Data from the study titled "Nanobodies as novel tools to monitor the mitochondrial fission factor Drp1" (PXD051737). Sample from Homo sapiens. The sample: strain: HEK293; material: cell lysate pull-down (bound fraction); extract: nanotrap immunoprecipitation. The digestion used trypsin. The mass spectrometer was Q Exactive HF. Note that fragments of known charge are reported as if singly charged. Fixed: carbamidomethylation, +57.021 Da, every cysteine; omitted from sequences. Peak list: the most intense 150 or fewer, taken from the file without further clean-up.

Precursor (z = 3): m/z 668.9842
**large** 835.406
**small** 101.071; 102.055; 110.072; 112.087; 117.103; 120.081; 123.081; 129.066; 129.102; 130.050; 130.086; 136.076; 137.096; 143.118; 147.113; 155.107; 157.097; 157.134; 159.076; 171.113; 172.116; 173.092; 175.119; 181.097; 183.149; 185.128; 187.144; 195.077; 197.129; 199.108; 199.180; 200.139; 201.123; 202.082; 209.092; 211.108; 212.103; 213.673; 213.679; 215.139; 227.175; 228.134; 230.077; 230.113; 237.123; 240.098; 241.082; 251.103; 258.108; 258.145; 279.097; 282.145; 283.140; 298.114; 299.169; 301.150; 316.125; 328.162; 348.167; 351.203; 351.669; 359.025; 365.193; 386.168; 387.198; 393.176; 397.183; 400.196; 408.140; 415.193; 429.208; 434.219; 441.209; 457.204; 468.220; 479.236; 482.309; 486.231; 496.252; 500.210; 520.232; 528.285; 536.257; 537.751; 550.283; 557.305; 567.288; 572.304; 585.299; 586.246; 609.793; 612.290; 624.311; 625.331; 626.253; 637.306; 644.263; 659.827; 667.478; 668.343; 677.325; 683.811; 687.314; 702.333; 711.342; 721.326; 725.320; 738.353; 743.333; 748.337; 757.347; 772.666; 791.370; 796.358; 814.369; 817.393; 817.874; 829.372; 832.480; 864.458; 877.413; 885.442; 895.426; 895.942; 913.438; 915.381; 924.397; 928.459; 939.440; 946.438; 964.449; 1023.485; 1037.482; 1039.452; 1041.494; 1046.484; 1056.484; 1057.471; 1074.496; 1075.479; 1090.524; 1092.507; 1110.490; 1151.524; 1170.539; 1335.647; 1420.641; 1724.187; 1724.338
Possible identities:
1) VASGGGGVGDGVQEPTTGNW(kyn)R (fairly confident, 90%)
Molecular formula: C82H129N27O32
Monoisotopic mass: 2003.9297 Da
Bond coverage: 16 of 20
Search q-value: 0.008
Protein match: Dynamin-1-like protein (DNM1L, O00429)
Protein positions: 570-590
Annotated peaks: 175.119 y1 | 365.193 y2 | 479.236 y3 | 536.257 y4 | 637.306 y5 | 738.353 y6 | 835.406 y7 | 964.449 y8 | 1092.507 y9 | 1420.641 y13 | 171.113 b2 | 258.145 b3 | 429.208 b6 | 486.231 b7 | 585.299 b8 | 757.347 b10 | 814.369 b11 | 913.438 b12 | 1041.494 b13 | 1170.539 b14 | 348.167 y2-NH3 | 721.326 y6-NH3 | 946.438 y8-H2O | 1074.496 y9-H2O | 1075.479 y9-NH3 | 537.751 y9-H2O 2+ | 468.220 b7-H2O | 567.288 b8-H2O | 624.311 b9-H2O | 796.358 b11-H2O | 895.426 b12-H2O | 1023.485 b13-H2O | 143.118 a2 | 557.305 a8 | 885.442 a12 | 129.102 GV-CO internal | 157.097 GV internal | 159.076 AS internal | 181.097 PT-H2O internal | 199.108 PT internal | 200.139 VQ-CO internal | 202.082 SGG internal | 228.134 VQ internal | 230.077 GDG internal | 230.113 QE-CO internal | 240.098 QE-H2O internal | 258.108 QE internal | 101.071 imm. Q | 102.055 imm. E | 112.087 imm. R-NH3 | 172.116 b2 isotope